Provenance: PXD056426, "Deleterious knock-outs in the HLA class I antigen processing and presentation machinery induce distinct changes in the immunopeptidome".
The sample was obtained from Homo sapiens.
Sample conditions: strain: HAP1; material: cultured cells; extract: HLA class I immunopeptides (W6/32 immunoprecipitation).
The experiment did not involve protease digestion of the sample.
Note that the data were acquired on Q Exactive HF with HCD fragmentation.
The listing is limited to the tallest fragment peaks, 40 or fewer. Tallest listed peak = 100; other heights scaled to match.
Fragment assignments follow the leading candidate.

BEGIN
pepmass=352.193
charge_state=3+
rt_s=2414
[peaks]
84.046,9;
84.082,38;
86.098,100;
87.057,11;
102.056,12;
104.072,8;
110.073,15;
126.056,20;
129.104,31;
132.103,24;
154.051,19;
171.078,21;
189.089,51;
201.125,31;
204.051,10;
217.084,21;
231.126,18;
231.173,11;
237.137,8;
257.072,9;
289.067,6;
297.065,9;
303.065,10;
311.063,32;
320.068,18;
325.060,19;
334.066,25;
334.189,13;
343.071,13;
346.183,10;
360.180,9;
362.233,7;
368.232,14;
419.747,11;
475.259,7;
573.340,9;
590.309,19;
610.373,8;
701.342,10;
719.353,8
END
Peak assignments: y1 (132.103); y2 (231.173); y3 (368.232); y5 (610.373); y6 2+ (362.233); y7 2+ (419.747); b2 (217.084); y8-H2O 2+ (475.259); a2 (189.089); Imm-E-H2O (84.046); Imm-K-NH3 (84.082); Imm-L/I (86.098); Imm-N (87.057); Imm-E (102.056); Imm-H (110.073)
Proposed peptides:
- SEDLNKHVL (firm)
Mods: none | Monoisotopic mass: 1053.5455 Da | Matched intensity: 47% | Source protein: Zinc finger protein 217 (ZNF217, O75362) | Residues whose order the peaks leave open: S1-E2, N5-K6